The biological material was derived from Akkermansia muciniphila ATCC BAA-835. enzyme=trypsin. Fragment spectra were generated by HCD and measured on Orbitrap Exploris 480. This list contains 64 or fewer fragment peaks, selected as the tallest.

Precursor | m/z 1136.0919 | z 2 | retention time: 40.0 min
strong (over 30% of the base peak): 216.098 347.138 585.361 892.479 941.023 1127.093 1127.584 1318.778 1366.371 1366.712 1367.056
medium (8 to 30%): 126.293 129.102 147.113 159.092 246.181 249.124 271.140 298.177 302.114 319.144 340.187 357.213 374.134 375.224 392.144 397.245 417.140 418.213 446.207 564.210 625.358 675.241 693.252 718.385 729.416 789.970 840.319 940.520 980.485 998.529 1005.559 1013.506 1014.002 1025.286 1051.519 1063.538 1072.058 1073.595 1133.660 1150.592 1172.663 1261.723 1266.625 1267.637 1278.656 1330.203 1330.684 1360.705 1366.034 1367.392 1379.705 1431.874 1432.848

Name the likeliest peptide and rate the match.
- EFDWDFIGKKIYGSPIEVK 99%

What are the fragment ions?
* 129.102 = y1-H2O
* 147.113 = y1
* 159.092 = immonium W
* 246.181 = y2
* 249.124 = a2
* 298.177 = int SPI
* 302.114 = int DW
* 340.187 = int PIE
* 357.213 = y3-H2O
* 374.134 = b3-H2O
* 375.224 = y3
* 392.144 = b3
* 417.140 = int DWD
* 564.210 = int FDWD
* 585.361 = y5
* 675.241 = b5-H2O
* 693.252 = b5
* 729.416 = y7
* 789.970 = y14²⁺
* 840.319 = b6
* 892.479 = y8
* 940.520 = y16²⁺
* 941.023 = y16²⁺ M+1
* 1005.559 = y9
* 1013.506 = b17²⁺
* 1014.002 = b17²⁺ M+1
* 1127.093 = p-H2O²⁺
* 1127.584 = p-NH3²⁺
* 1133.660 = y10
* 1266.625 = b10
* 1267.637 = b10 M+1
* 1318.778 = y12
* 1379.705 = b11
* 1431.874 = y13

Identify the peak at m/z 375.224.
The peak at m/z 375.224 is the ion y3, which here means the last 3 residues (EVK), charge 1+.

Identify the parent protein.
ROK family protein (Amuc_0590, B2UPF0), residues 110 to 128.